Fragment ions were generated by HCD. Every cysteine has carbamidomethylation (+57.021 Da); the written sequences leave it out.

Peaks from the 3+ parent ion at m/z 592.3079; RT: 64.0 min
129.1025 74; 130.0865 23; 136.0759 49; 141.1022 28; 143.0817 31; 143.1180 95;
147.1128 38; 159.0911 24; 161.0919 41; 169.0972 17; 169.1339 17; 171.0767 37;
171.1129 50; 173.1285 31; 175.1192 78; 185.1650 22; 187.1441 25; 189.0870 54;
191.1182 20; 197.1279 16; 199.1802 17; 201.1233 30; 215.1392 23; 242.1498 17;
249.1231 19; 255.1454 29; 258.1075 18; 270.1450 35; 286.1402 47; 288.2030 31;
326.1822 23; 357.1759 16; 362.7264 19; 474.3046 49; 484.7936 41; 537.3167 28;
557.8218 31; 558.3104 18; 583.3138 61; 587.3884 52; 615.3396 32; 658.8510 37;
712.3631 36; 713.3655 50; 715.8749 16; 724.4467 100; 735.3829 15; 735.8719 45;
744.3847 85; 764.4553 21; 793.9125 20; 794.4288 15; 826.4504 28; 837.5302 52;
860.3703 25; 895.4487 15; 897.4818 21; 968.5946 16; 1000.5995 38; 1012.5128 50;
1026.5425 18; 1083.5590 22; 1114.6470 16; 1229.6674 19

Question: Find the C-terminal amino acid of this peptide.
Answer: R (arginine).

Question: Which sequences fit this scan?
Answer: STVGNSN[+0.9840]NYLHLSVLR, good; alternatively STVGNSNN[+0.9840]YLHLSVLR, speculative

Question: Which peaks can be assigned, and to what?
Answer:
| m/z | ion |
|---|---|
| 175.12 | y1 |
| 288.20 | y2 |
| 474.30 | y4 |
| 587.39 | y5 |
| 724.45 | y6 |
| 362.73 | y6^2 |
| 837.53 | y7 |
| 1000.60 | y8 |
| 1114.65 | y9 |
| 557.82 | y9^2 |
| 1229.67 | y10 |
| 615.34 | y10^2 |
| 658.85 | y11^2 |
| 715.87 | y12^2 |
| 744.38 | y13^2 |
| 793.91 | y14^2 |
| 189.09 | b2 |
| 735.38 | y13-18^2 |
| 735.87 | y13-17^2 |
| 171.08 | b2-18 |
| 270.15 | b3-18 |
| 161.09 | a2 |
| 173.13 | internal TV-28 |
| 201.12 | internal TV |
| 136.08 | immonium Y |

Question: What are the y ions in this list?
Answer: y1, y2, y4, y5, y6, y7, y8, y9, y10, y11, y12, y13 and y14.

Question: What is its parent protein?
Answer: Complement C3 (C3, P01024), residues 447 to 462.

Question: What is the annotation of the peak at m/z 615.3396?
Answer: That peak, m/z 615.3396, is y10^2: the last 10 residues (NNYLHLSVLR), charge 2+.